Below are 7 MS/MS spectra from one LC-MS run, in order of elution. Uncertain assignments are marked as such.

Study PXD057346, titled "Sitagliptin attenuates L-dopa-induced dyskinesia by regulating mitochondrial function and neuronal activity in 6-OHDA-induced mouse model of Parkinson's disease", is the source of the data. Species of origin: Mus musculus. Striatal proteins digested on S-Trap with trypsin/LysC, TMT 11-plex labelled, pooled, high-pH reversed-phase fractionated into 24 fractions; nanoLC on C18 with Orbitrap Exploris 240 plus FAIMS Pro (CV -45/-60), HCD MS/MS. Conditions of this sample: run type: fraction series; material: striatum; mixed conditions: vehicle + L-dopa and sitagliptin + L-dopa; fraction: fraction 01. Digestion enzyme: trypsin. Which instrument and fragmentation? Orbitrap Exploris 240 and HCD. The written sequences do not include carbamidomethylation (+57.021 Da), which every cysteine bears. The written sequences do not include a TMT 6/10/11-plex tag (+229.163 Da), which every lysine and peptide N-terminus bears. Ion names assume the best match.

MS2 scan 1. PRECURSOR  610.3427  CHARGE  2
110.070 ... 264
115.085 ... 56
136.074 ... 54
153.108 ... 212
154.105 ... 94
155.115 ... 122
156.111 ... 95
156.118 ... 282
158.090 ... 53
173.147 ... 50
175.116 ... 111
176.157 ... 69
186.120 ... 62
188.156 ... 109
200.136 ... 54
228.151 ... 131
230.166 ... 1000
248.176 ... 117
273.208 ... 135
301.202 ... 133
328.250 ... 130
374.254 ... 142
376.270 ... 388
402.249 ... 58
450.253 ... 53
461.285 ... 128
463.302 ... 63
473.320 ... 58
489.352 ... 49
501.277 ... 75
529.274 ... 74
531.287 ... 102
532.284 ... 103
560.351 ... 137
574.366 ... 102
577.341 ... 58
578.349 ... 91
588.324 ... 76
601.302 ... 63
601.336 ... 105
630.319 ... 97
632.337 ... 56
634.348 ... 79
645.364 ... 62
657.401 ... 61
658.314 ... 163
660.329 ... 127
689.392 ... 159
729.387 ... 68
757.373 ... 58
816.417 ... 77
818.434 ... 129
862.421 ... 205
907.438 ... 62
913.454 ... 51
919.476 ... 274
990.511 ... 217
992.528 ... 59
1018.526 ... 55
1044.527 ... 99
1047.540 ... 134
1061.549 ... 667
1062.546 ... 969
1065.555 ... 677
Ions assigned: no ion series assigned
Call: no reliable match
Precursor neutral mass: 1218.671 Da

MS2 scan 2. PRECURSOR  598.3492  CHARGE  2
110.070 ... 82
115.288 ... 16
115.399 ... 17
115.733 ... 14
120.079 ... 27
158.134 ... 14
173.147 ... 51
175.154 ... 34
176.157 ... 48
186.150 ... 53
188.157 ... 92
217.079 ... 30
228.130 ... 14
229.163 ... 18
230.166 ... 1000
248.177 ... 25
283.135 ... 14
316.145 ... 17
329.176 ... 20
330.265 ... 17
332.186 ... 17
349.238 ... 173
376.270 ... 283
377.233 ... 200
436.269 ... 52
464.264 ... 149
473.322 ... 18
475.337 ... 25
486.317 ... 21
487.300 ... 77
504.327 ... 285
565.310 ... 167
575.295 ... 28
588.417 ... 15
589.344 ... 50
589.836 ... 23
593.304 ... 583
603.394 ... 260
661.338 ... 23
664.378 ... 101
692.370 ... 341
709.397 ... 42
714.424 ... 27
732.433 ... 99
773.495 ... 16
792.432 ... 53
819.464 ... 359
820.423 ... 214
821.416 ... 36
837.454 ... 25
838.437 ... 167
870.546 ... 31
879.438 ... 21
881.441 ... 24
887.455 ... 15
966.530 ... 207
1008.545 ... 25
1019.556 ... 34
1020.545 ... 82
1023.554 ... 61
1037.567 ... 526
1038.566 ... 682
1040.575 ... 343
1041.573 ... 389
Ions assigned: no ion series assigned
Call: unassigned
Precursor neutral mass: 1194.684 Da

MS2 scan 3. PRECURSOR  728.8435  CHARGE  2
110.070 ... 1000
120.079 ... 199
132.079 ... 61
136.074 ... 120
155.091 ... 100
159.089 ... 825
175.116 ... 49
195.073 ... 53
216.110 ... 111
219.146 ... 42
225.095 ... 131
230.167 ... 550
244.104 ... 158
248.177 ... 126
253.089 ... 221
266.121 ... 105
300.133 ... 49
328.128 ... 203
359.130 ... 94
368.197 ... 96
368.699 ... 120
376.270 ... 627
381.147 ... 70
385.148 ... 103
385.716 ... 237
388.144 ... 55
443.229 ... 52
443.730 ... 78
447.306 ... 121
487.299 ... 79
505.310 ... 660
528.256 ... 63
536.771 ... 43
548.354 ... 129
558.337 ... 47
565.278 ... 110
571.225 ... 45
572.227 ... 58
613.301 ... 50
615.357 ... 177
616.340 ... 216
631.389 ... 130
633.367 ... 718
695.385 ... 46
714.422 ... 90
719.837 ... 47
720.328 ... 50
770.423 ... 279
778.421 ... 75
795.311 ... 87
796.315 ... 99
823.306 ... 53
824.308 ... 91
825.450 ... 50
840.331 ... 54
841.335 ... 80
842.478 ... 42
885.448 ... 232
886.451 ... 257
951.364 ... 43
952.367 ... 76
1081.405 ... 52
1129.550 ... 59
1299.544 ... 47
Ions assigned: no ion series assigned
Call: unidentified
Precursor neutral mass: 1455.672 Da

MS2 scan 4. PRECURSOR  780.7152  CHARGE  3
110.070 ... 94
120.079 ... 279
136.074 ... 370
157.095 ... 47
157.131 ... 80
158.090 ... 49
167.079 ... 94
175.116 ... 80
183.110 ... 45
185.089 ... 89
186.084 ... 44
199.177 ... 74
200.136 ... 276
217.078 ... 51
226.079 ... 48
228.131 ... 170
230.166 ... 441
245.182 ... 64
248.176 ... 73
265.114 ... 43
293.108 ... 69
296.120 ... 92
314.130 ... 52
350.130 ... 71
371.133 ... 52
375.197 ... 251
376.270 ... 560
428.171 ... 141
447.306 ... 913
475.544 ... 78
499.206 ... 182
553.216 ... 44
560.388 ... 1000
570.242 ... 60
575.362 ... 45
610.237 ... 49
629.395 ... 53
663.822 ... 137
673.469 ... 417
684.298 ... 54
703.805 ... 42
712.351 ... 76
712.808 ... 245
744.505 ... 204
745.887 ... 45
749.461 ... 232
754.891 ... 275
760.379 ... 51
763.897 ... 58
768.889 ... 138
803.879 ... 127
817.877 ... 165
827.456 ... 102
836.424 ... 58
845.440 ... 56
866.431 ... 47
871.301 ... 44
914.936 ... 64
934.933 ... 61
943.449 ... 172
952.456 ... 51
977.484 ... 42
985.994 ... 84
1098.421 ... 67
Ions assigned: no ion series assigned
Call: no confident match
Precursor neutral mass: 2339.124 Da

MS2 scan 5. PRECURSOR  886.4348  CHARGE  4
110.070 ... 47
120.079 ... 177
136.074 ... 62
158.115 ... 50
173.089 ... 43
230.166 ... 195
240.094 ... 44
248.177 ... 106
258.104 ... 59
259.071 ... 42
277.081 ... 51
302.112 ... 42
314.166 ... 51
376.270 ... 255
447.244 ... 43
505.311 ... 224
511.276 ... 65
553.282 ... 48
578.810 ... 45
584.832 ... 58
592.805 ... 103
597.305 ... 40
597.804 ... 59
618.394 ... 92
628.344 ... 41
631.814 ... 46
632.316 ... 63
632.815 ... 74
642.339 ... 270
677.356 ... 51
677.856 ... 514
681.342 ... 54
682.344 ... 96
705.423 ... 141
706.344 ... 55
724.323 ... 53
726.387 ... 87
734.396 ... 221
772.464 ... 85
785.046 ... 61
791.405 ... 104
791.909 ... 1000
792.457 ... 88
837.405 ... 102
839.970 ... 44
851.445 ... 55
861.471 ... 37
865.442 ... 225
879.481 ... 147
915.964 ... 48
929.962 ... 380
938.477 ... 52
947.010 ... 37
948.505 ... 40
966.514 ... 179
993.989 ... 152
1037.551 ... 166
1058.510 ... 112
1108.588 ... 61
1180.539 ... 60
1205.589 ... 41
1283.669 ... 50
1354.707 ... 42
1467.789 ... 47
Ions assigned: no ion series assigned
Call: unknown
Precursor neutral mass: 3541.710 Da

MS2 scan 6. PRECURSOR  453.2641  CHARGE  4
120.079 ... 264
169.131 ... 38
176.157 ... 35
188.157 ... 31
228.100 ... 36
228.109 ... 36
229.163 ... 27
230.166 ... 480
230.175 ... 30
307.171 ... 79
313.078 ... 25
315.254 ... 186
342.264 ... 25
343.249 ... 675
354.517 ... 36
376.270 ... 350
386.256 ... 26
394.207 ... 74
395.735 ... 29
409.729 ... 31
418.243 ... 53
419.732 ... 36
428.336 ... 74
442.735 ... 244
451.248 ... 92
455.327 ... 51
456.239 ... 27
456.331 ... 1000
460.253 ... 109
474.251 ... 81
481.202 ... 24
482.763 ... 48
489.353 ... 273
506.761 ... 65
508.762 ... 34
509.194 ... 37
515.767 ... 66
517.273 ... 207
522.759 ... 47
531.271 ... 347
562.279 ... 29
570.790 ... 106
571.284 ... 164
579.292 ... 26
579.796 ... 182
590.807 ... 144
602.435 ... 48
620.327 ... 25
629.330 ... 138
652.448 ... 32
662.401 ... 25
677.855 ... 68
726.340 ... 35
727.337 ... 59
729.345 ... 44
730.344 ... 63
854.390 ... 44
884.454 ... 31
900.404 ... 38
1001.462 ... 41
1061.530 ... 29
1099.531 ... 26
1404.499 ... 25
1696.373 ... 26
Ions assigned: no ion series assigned
Call: unidentified
Precursor neutral mass: 1809.027 Da

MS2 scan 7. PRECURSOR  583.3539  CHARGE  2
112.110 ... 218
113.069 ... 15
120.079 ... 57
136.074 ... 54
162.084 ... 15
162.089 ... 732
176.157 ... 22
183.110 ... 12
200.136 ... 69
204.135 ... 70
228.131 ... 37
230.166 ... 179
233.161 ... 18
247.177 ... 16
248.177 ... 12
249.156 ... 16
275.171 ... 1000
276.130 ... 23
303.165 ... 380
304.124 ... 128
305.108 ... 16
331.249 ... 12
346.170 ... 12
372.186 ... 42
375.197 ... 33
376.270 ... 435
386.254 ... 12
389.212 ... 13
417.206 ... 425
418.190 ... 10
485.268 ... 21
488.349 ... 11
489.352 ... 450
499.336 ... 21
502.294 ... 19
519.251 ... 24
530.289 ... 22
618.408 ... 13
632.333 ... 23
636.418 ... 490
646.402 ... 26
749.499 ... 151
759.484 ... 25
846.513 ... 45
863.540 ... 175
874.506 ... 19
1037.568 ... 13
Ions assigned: no ion series assigned
Call: no reliable match
Precursor neutral mass: 1164.693 Da